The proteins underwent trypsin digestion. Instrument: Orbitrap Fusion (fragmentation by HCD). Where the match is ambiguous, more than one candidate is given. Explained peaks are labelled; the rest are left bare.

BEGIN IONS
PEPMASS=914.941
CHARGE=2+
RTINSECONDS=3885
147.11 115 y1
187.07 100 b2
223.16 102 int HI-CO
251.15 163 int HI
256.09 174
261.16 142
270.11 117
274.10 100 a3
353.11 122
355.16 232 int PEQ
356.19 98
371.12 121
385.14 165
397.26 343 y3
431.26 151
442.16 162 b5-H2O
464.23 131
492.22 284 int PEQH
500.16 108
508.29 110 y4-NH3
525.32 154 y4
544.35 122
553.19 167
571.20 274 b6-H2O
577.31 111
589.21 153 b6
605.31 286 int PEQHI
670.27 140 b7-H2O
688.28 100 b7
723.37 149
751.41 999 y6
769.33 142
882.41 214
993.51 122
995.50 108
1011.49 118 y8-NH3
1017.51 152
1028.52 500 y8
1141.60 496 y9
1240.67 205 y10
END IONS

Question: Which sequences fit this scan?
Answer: ADDGTEVINYPEQHIK (secure, 99%)

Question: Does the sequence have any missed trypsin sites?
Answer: None.

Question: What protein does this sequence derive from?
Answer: Uncharacterized protein (HMPREF0397_1984, D5RFJ9), residues 186 to 201.

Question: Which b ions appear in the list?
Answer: b2, b6 and b7.

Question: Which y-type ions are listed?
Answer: y1, y3, y4, y6, y8, y9 and y10.